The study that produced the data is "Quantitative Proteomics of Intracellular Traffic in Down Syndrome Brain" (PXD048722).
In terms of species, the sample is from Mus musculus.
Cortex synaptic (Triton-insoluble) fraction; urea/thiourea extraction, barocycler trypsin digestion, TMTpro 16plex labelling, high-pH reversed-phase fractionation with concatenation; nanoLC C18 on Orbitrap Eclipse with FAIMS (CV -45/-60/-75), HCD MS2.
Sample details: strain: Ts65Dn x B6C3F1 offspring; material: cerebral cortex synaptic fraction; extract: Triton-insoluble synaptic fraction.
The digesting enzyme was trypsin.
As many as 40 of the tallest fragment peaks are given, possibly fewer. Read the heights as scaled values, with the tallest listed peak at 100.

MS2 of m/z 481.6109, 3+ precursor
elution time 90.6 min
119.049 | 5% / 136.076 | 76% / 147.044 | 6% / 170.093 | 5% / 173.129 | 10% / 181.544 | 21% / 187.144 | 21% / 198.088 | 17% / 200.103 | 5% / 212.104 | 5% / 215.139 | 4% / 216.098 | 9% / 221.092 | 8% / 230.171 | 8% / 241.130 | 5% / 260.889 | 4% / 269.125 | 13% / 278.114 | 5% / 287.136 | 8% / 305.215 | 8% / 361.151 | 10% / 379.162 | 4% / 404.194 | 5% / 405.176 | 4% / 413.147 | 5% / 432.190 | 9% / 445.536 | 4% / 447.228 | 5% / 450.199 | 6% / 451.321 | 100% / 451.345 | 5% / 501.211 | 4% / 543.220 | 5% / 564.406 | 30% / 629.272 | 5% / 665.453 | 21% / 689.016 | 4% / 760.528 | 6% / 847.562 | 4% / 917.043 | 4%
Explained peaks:
451.321 y1 +K(tmtpro)
564.406 y2 +L
665.453 y3 +T
221.092 b2 +YG
278.114 b3 +G
379.162 b4 +T
450.199 b5 +A
760.528 y4-H2O
847.562 y5-H2O
361.151 b4-H2O
432.190 b5-H2O
187.144 int(LT-CO)
198.088 int(QS-H2O)
200.103 int(AQ)
215.139 int(LT)
216.098 int(QS)
269.125 int(AQS-H2O)
287.136 int(AQS)
136.076 Imm-Y
305.215 whole tag
Best match: YGGTAQSLTLK(tmtpro) - almost certain
PTMs: a TMTpro tag on K11
Molecular formula: C58[13C]7H108N14[15N]2O20
Bond coverage: 7 of 10
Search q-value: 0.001
Source protein: AP-2 complex subunit alpha-1 (Ap2a1, P17426)
Protein positions: 846-856
Organism: Mus musculus
Measured neutral mass: 1441.811 Da